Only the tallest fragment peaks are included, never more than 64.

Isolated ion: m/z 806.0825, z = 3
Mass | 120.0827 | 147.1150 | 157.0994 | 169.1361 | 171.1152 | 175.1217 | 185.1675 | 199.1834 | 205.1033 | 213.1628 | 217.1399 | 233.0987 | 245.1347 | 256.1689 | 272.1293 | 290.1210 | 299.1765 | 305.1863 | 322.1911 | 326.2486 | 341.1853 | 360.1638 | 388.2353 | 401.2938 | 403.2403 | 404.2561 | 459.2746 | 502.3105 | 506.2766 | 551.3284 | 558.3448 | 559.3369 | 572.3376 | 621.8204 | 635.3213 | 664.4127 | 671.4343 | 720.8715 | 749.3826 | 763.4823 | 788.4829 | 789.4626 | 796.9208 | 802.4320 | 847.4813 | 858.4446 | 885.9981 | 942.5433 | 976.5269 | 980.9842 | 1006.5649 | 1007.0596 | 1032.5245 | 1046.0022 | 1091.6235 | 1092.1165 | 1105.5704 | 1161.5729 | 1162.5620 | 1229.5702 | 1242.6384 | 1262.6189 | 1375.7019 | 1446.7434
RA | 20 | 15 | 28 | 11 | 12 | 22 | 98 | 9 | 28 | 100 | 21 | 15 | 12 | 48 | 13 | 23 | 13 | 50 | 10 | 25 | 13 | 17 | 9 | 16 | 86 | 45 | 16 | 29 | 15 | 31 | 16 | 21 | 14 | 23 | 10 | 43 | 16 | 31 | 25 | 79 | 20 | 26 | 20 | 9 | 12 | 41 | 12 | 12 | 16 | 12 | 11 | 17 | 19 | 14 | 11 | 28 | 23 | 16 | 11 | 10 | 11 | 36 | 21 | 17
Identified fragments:
  175.1217 y1 +R
  322.1911 y2 +F
  572.3376 y4 +HL
  802.4320 y6 +TE
  1032.5245 y8 +TE
  1161.5729 y9 +E
  1262.6189 y10 +T
  1375.7019 y11 +L
  1446.7434 y12 +A
  858.4446 y15 2+ +PTA
  1046.0022 y18 2+ +MDE
  213.1628 b2 +VI
  326.2486 b3 +I
  185.1675 a2
  256.1689 int(AAL)
  341.1853 int(PTAA)
  360.1638 int(IMD)
  120.0827 imm F
Best candidate: VIIMDEPTAALTETETEHLFR
Conf.: very strong, 99%
Theoretical neutral mass: 2415.1992 Da
Precursor error: +11.0 ppm
Matched intensity: 35%
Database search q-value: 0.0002
Order not shown by the fragments: V1-I2, M4-E6, P7-A9, T14-E15, T16-E17, H18-L19

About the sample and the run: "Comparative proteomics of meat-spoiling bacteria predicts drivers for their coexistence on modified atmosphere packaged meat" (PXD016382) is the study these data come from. Conditions of this sample: material: bacterial cells; medium: meat simulation medium; time: exponential growth phase. Protease used: trypsin. Data were collected with HCD fragmentation on Q Exactive HF-X.